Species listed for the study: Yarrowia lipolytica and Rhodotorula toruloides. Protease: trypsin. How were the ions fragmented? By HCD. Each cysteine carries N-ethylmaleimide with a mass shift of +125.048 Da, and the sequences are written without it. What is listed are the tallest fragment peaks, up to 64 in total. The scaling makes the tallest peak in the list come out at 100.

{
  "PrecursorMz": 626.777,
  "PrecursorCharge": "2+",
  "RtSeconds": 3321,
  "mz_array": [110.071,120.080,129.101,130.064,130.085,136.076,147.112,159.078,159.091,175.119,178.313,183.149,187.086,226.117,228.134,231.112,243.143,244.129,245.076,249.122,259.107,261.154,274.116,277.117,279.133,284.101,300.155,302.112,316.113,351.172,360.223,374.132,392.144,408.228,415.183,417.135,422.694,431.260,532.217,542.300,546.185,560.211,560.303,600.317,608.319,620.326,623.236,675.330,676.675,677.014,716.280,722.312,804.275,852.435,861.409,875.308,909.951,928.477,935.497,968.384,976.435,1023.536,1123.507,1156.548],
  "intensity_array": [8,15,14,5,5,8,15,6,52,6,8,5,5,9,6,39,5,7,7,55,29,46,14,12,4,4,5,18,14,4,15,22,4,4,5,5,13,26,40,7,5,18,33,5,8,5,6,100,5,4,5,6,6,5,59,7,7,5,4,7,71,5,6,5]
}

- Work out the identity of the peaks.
  147.112 y1, 261.154 y2, 360.223 y3, 431.260 y4, 560.303 y5, 675.330 y6, 861.409 y7, 976.435 y8, 1123.507 y9, 277.117 b2, 392.144 b3, 129.101 y1-18, 130.085 y1-17, 243.143 y2-18, 244.129 y2-17, 422.694 y7-17^2, 259.107 b2-18, 374.132 b3-18, 560.211 b4-18, 804.275 b6-18, 249.122 a2, 245.076 int(DE), 274.116 int(DW-28), 300.155 int(EAV), 302.112 int(DW), 316.113 int(DEA), 415.183 int(DEAV), 546.185 int(DWDE), 120.080 imm. F, 159.091 imm. W

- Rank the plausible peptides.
  EFDWDEAVNK - 99%